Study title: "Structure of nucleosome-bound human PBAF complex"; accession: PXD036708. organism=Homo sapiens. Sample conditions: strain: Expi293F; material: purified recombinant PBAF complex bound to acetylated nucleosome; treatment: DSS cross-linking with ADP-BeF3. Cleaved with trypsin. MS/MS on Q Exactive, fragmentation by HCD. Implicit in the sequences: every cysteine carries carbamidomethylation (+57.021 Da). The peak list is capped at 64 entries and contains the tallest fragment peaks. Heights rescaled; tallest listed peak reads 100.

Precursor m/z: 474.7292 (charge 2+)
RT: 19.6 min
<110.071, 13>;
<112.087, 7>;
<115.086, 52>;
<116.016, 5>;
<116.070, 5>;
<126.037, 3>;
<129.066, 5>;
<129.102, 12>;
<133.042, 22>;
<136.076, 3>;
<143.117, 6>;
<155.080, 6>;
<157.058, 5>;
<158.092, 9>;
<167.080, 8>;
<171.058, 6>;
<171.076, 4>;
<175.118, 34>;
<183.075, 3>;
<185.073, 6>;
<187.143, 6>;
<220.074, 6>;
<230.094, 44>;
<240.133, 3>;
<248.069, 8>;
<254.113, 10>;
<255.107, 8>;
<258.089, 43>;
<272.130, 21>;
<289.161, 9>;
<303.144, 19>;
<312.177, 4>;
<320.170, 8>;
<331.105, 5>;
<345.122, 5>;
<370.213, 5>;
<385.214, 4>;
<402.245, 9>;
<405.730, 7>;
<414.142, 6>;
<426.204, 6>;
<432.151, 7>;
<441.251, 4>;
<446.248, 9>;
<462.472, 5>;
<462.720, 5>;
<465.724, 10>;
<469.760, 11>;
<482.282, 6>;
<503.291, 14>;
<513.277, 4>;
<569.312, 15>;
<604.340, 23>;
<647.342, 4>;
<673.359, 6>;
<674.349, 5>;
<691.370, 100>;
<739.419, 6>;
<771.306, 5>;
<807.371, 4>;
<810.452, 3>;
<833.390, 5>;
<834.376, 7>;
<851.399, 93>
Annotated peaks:
175.118 → y1
289.161 → y2
402.245 → y3
503.291 → y4
604.340 → y5
691.370 → y6
851.399 → y7
426.204 → y7²⁺
258.089 → b2
345.122 → b3
158.092 → y1-NH3
385.214 → y3-NH3
673.359 → y6-H2O
674.349 → y6-NH3
833.390 → y7-H2O
834.376 → y7-NH3
230.094 → a2
465.724 → precursor-H2O²⁺
220.074 → CS-CO internal
248.069 → CS internal
112.087 → imm. R-NH3
133.042 → imm. C(cam)
Proposed sequence: PCSTTINR
ID confidence: secure
PTMs: only the fixed ones
Formula: C37H65N13O14S
Share of listed intensity explained: 59%
Bond coverage: 7 of 7
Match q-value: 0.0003
From protein: SWI/SNF-related matrix-associated actin-dependent regulator of chromatin subfamily B member 1 (SMARCB1, Q12824)
Position in protein: 146-153
Species: Homo sapiens
Cleavage: one end was not made by the enzyme